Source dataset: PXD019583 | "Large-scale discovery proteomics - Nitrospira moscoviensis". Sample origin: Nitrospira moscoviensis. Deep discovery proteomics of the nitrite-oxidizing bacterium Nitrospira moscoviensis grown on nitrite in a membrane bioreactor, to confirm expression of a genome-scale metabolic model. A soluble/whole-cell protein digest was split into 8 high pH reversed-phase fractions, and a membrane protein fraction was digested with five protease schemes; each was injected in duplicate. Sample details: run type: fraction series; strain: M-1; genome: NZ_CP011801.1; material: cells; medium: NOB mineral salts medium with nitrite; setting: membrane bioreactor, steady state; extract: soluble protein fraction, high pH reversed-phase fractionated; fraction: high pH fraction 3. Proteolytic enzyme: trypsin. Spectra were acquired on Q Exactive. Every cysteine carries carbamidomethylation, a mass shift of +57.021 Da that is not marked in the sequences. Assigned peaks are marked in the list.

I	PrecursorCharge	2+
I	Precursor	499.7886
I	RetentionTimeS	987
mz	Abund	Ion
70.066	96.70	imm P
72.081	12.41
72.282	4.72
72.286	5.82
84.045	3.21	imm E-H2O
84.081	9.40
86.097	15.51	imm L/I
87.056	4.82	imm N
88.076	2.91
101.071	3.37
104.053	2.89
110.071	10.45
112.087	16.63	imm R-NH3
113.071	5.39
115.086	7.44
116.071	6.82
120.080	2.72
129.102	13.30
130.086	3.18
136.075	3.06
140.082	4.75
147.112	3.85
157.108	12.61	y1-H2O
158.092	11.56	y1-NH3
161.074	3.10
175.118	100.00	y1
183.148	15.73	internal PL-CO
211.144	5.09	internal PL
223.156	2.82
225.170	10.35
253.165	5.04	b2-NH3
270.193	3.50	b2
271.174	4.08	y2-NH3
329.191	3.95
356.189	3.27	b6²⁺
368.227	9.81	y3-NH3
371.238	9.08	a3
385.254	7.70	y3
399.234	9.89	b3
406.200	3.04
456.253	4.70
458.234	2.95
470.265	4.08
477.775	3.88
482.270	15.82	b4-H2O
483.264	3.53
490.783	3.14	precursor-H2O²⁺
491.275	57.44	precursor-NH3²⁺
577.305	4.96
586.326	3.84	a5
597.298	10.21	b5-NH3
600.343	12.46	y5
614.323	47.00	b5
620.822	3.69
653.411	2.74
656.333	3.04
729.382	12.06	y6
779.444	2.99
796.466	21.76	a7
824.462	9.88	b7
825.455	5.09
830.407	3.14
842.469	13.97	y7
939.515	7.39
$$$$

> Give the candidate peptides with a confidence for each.
RIETNPLR (prob. 0.99)

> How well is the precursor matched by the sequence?
The mass error is -4.2 ppm, as the calculated m/z is 499.7907.

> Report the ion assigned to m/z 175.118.
Ion y1 is the peak at m/z 175.118: the last residue (R), charge 1+.

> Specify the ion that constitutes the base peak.
m/z 175.118, ion y1, the last residue (R), charge 1+.